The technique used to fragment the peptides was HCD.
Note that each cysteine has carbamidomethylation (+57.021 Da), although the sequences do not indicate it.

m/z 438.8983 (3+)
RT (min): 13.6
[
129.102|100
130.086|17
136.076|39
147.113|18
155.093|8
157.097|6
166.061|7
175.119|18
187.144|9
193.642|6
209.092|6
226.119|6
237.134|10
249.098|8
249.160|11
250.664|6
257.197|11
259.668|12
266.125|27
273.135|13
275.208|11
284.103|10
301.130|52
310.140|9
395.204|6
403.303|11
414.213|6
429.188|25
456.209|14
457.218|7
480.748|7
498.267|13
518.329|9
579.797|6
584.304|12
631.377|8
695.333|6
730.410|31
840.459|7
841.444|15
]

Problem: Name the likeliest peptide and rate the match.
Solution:
1) (+43.01)-LYHQPDDKKK	confident

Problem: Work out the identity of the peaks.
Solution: a1 at 129.102, y1-NH3 at 130.086, immonium Y at 136.076, y1 at 147.113, b1 at 157.097, y3-NH3^2 at 193.642, int(QP) at 226.119, y4-H2O^2 at 250.664, y2-H2O at 257.197, y4^2 at 259.668, int(HQ) at 266.125, int(YH-CO) at 273.135, y2 at 275.208, int(YH) at 301.130, y3 at 403.303, int(YHQ) at 429.188, int(PDDK) at 456.209, b3 at 457.218, y8^2 at 498.267, y4 at 518.329, y9^2 at 579.797, int(PDDKK) at 584.304, y6 at 730.410, y7-H2O at 840.459, y7-NH3 at 841.444